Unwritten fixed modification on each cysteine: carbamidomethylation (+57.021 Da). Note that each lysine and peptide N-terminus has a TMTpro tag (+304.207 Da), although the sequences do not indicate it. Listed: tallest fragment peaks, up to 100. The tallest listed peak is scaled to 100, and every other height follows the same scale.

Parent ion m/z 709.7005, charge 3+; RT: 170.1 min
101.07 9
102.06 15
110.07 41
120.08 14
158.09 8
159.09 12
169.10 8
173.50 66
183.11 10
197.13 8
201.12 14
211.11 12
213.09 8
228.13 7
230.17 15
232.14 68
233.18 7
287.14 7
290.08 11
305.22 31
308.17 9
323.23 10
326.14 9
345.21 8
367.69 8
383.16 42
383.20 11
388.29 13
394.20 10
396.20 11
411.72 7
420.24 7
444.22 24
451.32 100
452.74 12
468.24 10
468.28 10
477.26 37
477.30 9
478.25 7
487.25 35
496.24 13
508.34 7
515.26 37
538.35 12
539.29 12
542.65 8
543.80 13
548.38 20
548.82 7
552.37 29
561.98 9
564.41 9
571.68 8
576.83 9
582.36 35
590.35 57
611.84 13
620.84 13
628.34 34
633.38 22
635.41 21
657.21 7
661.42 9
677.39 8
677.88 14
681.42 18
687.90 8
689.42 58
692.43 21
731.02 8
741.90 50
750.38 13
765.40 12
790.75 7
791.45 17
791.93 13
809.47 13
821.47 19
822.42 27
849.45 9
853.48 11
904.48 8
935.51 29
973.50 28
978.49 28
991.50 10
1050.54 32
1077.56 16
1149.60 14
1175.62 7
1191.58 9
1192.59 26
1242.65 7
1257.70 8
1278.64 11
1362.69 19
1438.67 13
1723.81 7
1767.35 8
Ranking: {"GDLVCEVDLGHLAPDGR": "very high"}
Precursor mass error: +2.1 ppm
Explained intensity: 39%
Cleavages seen: 13 of 16
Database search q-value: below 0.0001
Organism: Mus musculus
Annotation: 232.14: y2; 689.42: b4; 590.35: b3; 110.07: immonium H; 477.26: b2; 515.26: y5; 628.34: y6; 1050.54: y10; 305.22: tag ion; 935.51: y9; 978.49: b6; 822.42: y8; 1192.59: b8; 444.22: y4; 1362.69: b10; 1077.56: b7; 102.06: immonium E; 1149.60: y11; 1438.67: y13; 750.38: b11(2+); 765.40: y7; 1278.64: y12; 383.20: y7(2+); 308.17: int LGH; 661.42: a4; 849.45: b5; 158.09: y1-17; 411.72: y8(2+)

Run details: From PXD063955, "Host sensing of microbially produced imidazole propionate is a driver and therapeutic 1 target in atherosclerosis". Sample origin: Mus musculus. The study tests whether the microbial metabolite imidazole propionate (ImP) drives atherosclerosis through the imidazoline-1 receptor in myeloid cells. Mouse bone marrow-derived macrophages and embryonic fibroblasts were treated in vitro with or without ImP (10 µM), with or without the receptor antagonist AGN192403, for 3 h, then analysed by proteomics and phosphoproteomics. Enzyme: trypsin. Which instrument and fragmentation? Orbitrap Fusion and HCD.